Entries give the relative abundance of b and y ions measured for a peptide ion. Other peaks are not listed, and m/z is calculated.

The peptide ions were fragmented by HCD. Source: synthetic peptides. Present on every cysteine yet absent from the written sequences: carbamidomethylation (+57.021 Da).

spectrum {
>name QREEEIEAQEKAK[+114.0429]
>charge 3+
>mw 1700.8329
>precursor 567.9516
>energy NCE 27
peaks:
261.156|12 "y1"
285.167|2 "b2"
332.193|11 "y2"
336.651|18 "b5^2+"
359.198|11 "y5^2+"
393.193|18 "b6^2+"
394.717|18 "y6^2+"
414.210|2 "b3"
457.714|49 "b7^2+"
459.238|6 "y7^2+"
460.288|22 "y3"
493.233|21 "b8^2+"
515.780|3 "y8^2+"
543.252|10 "b4"
557.262|6 "b9^2+"
589.330|55 "y4"
621.784|4 "b10^2+"
672.295|100 "b5"
685.831|2 "b11^2+"
717.389|45 "y5"
721.350|13 "b12^2+"
785.379|72 "b6"
787.394|3 "y12^2+"
788.426|60 "y6"
914.421|54 "b7"
917.469|24 "y7"
985.458|17 "b8"
1030.553|1 "y8"
1113.517|2 "b9"
1242.560|2 "b10"
}

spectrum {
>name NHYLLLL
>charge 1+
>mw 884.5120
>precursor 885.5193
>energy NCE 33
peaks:
252.109|86 "b2"
415.172|100 "b3"
528.257|51 "b4"
641.341|27 "b5"
754.425|9 "b6"
}

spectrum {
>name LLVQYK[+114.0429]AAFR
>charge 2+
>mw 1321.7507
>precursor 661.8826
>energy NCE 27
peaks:
175.119|12 "y1"
227.175|81 "b2"
322.187|17 "y2"
326.244|18 "b3"
393.224|13 "y3"
435.235|9 "y6^2+"
454.302|9 "b4"
464.262|37 "y4"
499.264|24 "y7^2+"
548.799|84 "y8^2+"
605.341|28 "y9^2+"
617.366|6 "b5"
706.399|45 "y5"
859.504|9 "b6"
869.463|95 "y6"
930.541|5 "b7"
997.521|100 "y7"
1001.578|6 "b8"
1096.590|70 "y8"
1148.646|5 "b9"
1209.674|4 "y9"
}

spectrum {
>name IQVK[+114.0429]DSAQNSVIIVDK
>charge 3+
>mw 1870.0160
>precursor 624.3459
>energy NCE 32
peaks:
147.113|50 "y1"
242.150|100 "b2"
262.140|54 "y2"
341.218|14 "b3"
361.208|62 "y3"
474.292|54 "y4"
587.376|68 "y5"
686.445|32 "y6"
699.373|7 "b12^2+"
765.910|15 "y13^2+"
815.444|7 "y14^2+"
856.452|34 "b7"
887.520|47 "y8"
1015.578|17 "y9"
1173.647|11 "y11"
1288.674|21 "y12"
}

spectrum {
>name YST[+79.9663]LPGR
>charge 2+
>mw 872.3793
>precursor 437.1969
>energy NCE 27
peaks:
175.119|4 "y1"
221.642|4 "y4^2+"
232.140|3 "y2"
251.103|18 "b2"
329.193|100 "y3"
355.665|2 "y6^2+"
432.117|8 "b3"
442.277|25 "y4"
623.291|2 "y5"
710.323|10 "y6"
}

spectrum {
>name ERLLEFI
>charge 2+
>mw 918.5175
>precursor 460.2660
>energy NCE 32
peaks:
132.102|33 "y1"
279.170|18 "y2"
286.151|5 "b2"
399.235|4 "b3"
512.319|17 "b4"
641.362|100 "b5"
788.430|36 "b6"
}

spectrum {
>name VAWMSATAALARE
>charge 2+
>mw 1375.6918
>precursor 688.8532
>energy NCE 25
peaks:
171.113|7 "b2"
357.192|22 "b3"
375.199|15 "y3"
510.761|7 "y10^2+"
559.320|21 "y5"
575.265|16 "b5"
603.800|100 "y11^2+"
630.357|37 "y6"
639.319|8 "y12^2+"
747.349|7 "b7"
802.442|53 "y8"
818.387|8 "b8"
889.424|2 "b9"
1002.508|4 "b10"
1020.514|34 "y10"
1277.631|2 "y12"
}

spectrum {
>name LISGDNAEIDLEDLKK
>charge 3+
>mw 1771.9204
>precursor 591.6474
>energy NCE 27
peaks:
147.113|2 "y1"
227.175|14 "b2"
275.208|2 "y2"
314.207|1 "b3"
388.292|2 "y3"
503.319|2 "y4"
632.361|3 "y5"
644.343|5 "y11^2+"
701.857|3 "y12^2+"
730.367|6 "y13^2+"
745.445|5 "y6"
773.883|100 "y14^2+"
830.425|9 "y15^2+"
860.472|10 "y7"
973.556|8 "y8"
1102.599|7 "y9"
1173.636|3 "y10"
}

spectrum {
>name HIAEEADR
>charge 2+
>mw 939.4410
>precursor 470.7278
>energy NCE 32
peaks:
175.119|23 "y1"
251.150|29 "b2"
290.146|1 "y2"
322.187|1 "b3"
361.183|7 "y3"
490.226|8 "y4"
580.273|3 "b5"
619.268|13 "y5"
651.310|1 "b6"
690.305|100 "y6"
766.337|2 "b7"
803.389|56 "y7"
}

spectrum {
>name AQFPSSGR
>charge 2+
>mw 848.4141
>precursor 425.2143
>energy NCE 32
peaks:
200.103|26 "b2"
252.132|5 "y5^2+"
319.172|1 "y3"
325.666|15 "y6^2+"
406.204|4 "y4"
503.257|31 "y5"
650.326|100 "y6"
}